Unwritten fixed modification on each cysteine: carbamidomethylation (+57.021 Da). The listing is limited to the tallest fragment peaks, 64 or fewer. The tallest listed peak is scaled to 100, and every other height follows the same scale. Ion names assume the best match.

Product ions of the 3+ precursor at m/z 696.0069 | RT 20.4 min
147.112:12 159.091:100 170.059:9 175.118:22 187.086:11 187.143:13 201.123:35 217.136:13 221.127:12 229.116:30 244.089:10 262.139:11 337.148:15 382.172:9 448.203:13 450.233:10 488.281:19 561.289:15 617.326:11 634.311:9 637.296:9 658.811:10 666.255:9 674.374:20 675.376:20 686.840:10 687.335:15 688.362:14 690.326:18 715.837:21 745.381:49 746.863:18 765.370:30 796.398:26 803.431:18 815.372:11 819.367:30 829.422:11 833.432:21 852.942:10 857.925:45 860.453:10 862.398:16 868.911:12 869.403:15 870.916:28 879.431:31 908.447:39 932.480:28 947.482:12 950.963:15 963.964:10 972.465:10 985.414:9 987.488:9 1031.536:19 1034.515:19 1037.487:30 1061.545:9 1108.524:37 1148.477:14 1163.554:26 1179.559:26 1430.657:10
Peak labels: [(175.118, "y1"), (488.281, "y4"), (617.326, "y5"), (688.362, "y6"), (745.381, "y7"), (908.447, "y8"), (1037.487, "y9"), (1108.524, "y10"), (1179.559, "y11"), (658.811, "y12(2+)"), (1430.657, "y14"), (715.837, "y14(2+)"), (765.370, "y15(2+)"), (879.431, "y17(2+)"), (972.465, "y18(2+)"), (870.916, "y17-17(2+)"), (963.964, "y18-17(2+)"), (690.326, "precursor-17(3+)"), (159.091, "Imm-W")]
Potential peptides:
#1 AAWGK(carb)VGGHAAEYGAEALER (confidence 55%)
#2 (carb)-AAWGKVGGHAAEYGAEALER (confidence 25%)
Too few site-determining ions to place the modification firmly.
Species: Bos taurus
Observed mass: 2084.999 Da

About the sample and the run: Sample from Canis lupus lupus. Recorded for this sample: material: periodontal ligament stem cells. Peptides were produced with trypsin as the protease. Instrument | Q Exactive.